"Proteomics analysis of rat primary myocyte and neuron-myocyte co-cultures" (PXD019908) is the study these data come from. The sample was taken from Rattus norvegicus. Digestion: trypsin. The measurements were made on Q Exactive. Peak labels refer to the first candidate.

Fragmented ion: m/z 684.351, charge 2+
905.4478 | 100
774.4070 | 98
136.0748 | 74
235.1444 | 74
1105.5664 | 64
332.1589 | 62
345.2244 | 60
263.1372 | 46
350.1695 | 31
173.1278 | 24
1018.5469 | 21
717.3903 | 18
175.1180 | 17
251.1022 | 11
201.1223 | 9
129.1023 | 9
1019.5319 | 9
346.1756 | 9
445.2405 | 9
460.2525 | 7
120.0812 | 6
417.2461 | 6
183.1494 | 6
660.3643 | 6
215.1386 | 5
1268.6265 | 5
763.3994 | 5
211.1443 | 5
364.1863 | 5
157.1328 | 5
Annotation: [(175.1180, "y1"), (345.2244, "y3"), (460.2525, "y4"), (660.3643, "y6"), (717.3903, "y7"), (774.4070, "y8"), (905.4478, "y9"), (1018.5469, "y10"), (1105.5664, "y11"), (1268.6265, "y12"), (263.1372, "b2"), (350.1695, "b3"), (332.1589, "b3-H2O"), (445.2405, "b4-H2O"), (235.1444, "a2"), (173.1278, "internal SI-CO"), (201.1223, "internal SI"), (251.1022, "internal YS"), (346.1756, "internal YSI-H2O"), (364.1863, "internal YSI"), (136.0748, "Y immonium")]
Assignment: VYSIMGGSIDGLR
Match probability: 99%
Modifications: none; Formula: C59H98N16O19S; Calculated mass: 1366.6915 Da; Cleavages seen: 10 of 12; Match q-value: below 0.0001; Protein match: Protein transport protein Sec31A (Sec31a, Q9Z2Q1); Residues: 330-342; Protein's organism: Rattus norvegicus; Observed mass: 1366.687 Da; Order taken from the database: S8-I9, G11-L12